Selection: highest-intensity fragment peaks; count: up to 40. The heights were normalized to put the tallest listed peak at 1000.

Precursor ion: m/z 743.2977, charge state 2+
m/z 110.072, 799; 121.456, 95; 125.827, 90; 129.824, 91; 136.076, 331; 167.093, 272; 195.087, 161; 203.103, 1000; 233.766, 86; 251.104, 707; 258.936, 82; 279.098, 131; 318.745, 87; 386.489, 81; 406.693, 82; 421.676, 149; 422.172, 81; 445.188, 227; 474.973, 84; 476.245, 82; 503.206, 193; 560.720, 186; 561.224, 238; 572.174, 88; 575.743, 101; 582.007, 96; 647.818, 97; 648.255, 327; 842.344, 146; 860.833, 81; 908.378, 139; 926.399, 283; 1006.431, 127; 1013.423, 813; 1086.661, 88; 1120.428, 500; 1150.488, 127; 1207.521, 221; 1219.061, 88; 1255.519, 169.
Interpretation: DYGHSSSRDDYPS (confidence 0.99)
Matched intensity: 73%; Bond coverage: 7 of 12; Residues the ladder does not order: D1-Y2, S6-D9, P12-S13
Annotation:
m/z 110.072, 799 (immonium H); 121.456, 95 (unassigned); 125.827, 90 (unassigned); 129.824, 91 (unassigned); 136.076, 331 (immonium Y); 167.093, 272 (GH-CO internal); 195.087, 161 (GH internal); 203.103, 1000 (y2); 233.766, 86 (unassigned); 251.104, 707 (a2); 258.936, 82 (unassigned); 279.098, 131 (b2); 318.745, 87 (unassigned); 386.489, 81 (unassigned); 406.693, 82 (unassigned); 421.676, 149 (unassigned); 422.172, 81 (unassigned); 445.188, 227 (YGHS internal); 474.973, 84 (unassigned); 476.245, 82 (unassigned); 503.206, 193 (b9++); 560.720, 186 (b10++); 561.224, 238 (b10++ isotope); 572.174, 88 (unassigned); 575.743, 101 (y10++); 582.007, 96 (unassigned); 647.818, 97 (unassigned); 648.255, 327 (unassigned); 842.344, 146 (unassigned); 860.833, 81 (unassigned); 908.378, 139 (y8-H2O); 926.399, 283 (y8); 1006.431, 127 (unassigned); 1013.423, 813 (y9); 1086.661, 88 (unassigned); 1120.428, 500 (b10); 1150.488, 127 (y10); 1207.521, 221 (y11); 1219.061, 88 (unassigned); 1255.519, 169 (unassigned).

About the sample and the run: Material from Homo sapiens was analysed. Recorded for this sample: material: peripheral blood mononuclear cells; clinical group: acute myeloid leukemia; extract: HLA-bound peptides (immunoprecipitation). The spectra come from peptides that were not subjected to protease digestion. How were the ions fragmented? By HCD.